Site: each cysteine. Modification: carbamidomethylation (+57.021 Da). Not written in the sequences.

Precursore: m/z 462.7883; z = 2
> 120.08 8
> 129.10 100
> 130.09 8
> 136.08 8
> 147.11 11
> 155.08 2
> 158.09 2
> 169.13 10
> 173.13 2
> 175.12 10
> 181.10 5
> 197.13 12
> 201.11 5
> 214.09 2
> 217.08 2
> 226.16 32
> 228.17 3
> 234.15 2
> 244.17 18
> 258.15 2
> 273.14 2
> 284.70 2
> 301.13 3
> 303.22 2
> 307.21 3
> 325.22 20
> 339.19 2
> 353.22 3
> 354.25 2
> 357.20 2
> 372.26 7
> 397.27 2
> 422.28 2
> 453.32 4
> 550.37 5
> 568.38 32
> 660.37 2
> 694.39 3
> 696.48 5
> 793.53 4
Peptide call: MPKPVKPK 99%
Chemical formula: C43H77N11O9S
Calculated mass: 923.5626 Da
Precursor mass error: -0.6 ppm
Matched intensity: 75%
Bond coverage: 6 of 7
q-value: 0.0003
Species: Treponema denticola
Order taken from the database: P4-V5
Marked peaks: 129.10 y1-H2O, 130.09 y1-NH3, 147.11 y1, 201.11 a2, 226.16 y2-H2O, 244.17 y2, 284.70 y5^2, 325.22 int KPV, 339.19 b3-H2O, 354.25 y3-H2O, 357.20 b3, 372.26 y3, 397.27 y7^2, 422.28 int PKPV, 453.32 y4-H2O, 550.37 int PKPVK, 568.38 y5, 696.48 y6, 793.53 y7

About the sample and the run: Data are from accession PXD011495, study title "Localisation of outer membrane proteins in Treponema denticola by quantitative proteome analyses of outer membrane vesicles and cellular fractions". The origin of the sample is Treponema denticola ATCC 35405. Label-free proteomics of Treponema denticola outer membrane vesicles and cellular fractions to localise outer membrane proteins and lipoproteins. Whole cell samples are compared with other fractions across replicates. Sample conditions: strain: ATCC 35405. Enzyme: trypsin. Run on Q Exactive, fragmented with HCD.